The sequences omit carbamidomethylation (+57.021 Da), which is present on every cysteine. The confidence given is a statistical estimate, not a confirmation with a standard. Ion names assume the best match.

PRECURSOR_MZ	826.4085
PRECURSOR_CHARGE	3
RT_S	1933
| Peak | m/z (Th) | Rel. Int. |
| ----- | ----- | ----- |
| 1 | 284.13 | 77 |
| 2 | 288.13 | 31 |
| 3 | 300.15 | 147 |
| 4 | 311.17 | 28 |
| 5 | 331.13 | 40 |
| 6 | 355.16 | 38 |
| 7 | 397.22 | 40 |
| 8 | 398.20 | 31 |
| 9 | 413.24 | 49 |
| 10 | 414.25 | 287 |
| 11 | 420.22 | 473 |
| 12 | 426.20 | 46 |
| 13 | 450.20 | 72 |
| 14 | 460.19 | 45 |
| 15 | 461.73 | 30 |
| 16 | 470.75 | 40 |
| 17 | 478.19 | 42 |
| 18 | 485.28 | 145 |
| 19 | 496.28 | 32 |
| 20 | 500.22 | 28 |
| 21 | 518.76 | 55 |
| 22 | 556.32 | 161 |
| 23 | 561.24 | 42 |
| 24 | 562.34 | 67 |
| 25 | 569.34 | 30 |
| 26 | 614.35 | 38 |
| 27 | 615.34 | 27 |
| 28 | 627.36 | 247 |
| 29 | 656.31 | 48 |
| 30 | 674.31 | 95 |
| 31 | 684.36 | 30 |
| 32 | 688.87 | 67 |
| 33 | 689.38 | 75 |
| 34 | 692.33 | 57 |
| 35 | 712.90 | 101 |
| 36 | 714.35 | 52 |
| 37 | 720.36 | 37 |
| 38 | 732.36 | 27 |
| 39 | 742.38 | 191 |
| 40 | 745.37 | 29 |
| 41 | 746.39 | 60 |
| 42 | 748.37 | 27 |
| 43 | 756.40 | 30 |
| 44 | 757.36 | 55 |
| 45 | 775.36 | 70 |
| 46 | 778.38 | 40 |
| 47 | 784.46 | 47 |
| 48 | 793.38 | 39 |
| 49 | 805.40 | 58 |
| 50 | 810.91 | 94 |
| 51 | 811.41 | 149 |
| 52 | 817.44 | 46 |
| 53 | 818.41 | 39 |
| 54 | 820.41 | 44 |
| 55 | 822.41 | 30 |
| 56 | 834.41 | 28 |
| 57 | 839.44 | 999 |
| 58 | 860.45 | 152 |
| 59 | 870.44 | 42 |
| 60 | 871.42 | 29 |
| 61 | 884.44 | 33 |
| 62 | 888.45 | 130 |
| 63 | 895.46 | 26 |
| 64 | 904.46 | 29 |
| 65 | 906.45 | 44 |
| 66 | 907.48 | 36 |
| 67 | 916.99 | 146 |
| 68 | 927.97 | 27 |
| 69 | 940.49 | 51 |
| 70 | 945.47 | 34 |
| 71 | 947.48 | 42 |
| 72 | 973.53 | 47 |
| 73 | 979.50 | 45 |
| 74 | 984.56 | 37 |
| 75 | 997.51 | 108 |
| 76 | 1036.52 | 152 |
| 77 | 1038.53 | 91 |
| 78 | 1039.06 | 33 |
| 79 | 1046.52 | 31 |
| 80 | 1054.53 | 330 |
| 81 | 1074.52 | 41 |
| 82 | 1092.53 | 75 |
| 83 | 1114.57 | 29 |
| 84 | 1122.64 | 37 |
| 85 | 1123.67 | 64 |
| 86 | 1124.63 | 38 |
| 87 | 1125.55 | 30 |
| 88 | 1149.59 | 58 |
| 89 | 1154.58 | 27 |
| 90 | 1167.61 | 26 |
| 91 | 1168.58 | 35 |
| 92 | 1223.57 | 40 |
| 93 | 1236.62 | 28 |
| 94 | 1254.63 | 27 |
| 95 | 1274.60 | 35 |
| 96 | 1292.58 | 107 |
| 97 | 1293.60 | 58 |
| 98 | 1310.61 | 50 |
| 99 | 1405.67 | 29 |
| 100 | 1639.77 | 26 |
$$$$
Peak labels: 414.25 y4, 485.28 y5 +A, 556.32 y6 +A, 627.36 y7 +A, 742.38 y8 +D, 839.44 y9 +P, 420.22 y9^2, 940.49 y10 +T, 470.75 y10^2, 997.51 y11 +G, 1054.53 y12 +G, 1167.61 y13 +I, 1254.63 y14 +S, 331.13 b4, 478.19 b5 +F, 692.33 b7 +TL, 793.38 b8 +T, 906.45 b9 +L, 1092.53 b11 +GE, 1223.57 b12 +M, 1310.61 b13 +S, 397.22 y4-17, 822.41 y9-17, 461.73 y10-18^2, 979.50 y11-18, 1036.52 y12-18, 518.76 y12-18^2, 1149.59 y13-18, 1236.62 y14-18, 834.41 y18-17^2, 884.44 y19-18^2, 460.19 b5-18, 561.24 b6-18, 674.31 b7-18, 775.36 b8-18, 888.45 b9-18, 945.47 b10-18, 1074.52 b11-18, 1292.58 b13-18, 1405.67 b14-18, 450.20 a5, 820.41 parent-18^3, 284.13 int. PDA, 300.15 int. LGE, 311.17 int. AAAP, 355.16 int. PDAA, 426.20 int. PDAAA
Proposed sequence: SGEGFTLTLGEMSIGGTPDAAAPAAR [0.90]
Modifications: none
Chemical formula: C105H169N29O38S
Error: +5.4 ppm
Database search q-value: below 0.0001
Observed mass: 2476.204 Da
Order not shown by the fragments: S1-G4, T6-L7, G10-E11, P23-R26

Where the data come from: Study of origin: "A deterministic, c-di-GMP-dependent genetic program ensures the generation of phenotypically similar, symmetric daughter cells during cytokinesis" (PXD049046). Origin (species): Myxococcus xanthus. Experimental condition: material: cells; treatment: biotin 100 µM and cephalexin 35 µg/ml; time: 4 h; medium: 1% CTT liquid medium; extract: streptavidin enrichment of biotinylated proteins, on-bead tryptic digest. The peptides come from proteins digested with trypsin. Acquisition details: instrument Orbitrap Exploris 480, fragmentation HCD.